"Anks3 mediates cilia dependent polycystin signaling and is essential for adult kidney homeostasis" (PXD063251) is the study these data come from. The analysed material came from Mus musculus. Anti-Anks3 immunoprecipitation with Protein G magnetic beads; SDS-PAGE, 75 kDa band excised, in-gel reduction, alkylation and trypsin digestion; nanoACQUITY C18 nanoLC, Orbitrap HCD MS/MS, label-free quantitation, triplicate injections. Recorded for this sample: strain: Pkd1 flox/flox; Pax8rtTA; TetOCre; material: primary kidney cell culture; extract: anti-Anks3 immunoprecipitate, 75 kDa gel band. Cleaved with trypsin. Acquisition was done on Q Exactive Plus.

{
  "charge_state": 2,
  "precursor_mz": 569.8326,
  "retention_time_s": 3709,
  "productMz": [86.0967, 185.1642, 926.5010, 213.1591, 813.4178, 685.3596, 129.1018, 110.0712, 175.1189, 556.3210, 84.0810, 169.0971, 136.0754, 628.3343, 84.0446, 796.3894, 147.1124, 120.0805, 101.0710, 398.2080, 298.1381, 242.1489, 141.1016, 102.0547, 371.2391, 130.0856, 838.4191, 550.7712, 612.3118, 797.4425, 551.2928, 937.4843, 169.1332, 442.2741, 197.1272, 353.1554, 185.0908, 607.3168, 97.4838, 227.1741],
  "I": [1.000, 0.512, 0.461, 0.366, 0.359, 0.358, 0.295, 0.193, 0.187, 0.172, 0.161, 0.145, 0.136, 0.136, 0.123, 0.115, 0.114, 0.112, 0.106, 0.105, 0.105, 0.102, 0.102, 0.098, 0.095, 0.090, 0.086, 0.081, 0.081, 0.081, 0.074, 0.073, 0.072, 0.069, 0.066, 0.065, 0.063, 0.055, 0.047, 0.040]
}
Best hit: VLLQENAPVR (prob. 99%)
PTMs: none | Mass error: +0.0 ppm | Intensity explained: 69% | Protein match: Polynucleotide 5'-hydroxyl-kinase NOL9 (Nol9, Q3TZX8) | Taxon: Mus musculus | Neutral mass: 1137.651 Da | Cleavage: one end was not made by the enzyme | Residues whose order the peaks leave open: V1-L2, P8-V9
Peak labels: 84.0446 [imm(E-H2O)], 86.0967 [imm(L/I)], 101.0710 [imm(Q)], 102.0547 [imm(E)], 141.1016 [internal AP-CO], 169.0971 [internal AP], 169.1332 [internal PV-CO], 175.1189 [y1], 185.1642 [a2], 197.1272 [internal PV], 213.1591 [b2], 227.1741 [internal LL], 242.1489 [internal LQ], 371.2391 [y3], 398.2080 [y7-H2O++], 442.2741 [y4], 556.3210 [y5], 685.3596 [y6], 796.3894 [y7-NH3], 813.4178 [y7], 926.5010 [y8]